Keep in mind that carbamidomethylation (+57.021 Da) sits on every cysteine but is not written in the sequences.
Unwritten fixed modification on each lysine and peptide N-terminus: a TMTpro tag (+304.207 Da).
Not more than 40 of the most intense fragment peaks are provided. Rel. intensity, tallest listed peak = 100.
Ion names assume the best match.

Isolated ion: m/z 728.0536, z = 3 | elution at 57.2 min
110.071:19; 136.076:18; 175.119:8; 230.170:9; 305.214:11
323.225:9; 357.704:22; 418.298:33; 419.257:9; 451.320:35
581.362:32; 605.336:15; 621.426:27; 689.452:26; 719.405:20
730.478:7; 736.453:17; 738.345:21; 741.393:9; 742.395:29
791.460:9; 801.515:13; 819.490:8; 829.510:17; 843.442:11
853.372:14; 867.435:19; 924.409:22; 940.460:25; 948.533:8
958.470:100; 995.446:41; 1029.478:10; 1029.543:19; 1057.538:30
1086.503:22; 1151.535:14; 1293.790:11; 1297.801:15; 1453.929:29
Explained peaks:
* 451.320 = y1 +K
* 621.426 = y3 +GI
* 736.453 = y4 +N[Deamidated]
* 419.257 = b1 +N
* 605.336 = b2 +W
* 742.395 = b3 +H
* 843.442 = b4 +T
* 958.470 = b5 +D
* 1057.538 = b6 +V
* 819.490 = y5-CH4SO
* 948.533 = y6-CH4SO
* 940.460 = b5-H2O
* 1029.543 = a6
* 110.071 = imm. H
* 305.214 = tag ion
Peptide matches: {"NWHTDVIEM[Oxidation]N[Deamidated]GIK": "99%"}
Modified residues: oxidation on M9 and deamidation on N10; Calculated monoisotopic mass: 2181.1385 Da; Precursor mass error: +0.2 ppm; Share of listed intensity explained: 44%; Taxon: Rattus norvegicus; Observed mass: 2181.139 Da; Order not shown by the fragments: I7-M9, G11-I12

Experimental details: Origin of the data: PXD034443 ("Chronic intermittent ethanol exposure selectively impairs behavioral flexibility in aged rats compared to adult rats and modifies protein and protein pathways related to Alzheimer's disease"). Organism of origin: Rattus norvegicus. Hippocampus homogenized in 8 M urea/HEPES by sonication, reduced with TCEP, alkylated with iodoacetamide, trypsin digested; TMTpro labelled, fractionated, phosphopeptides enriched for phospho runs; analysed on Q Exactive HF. Experimental condition: material: hippocampus; time: aged (70 weeks old at start); tmt mix: ethanol gavage and water gavage rats; fraction: 22. Proteins were subjected to digestion with trypsin. Mass spectrometer: Q Exactive HF.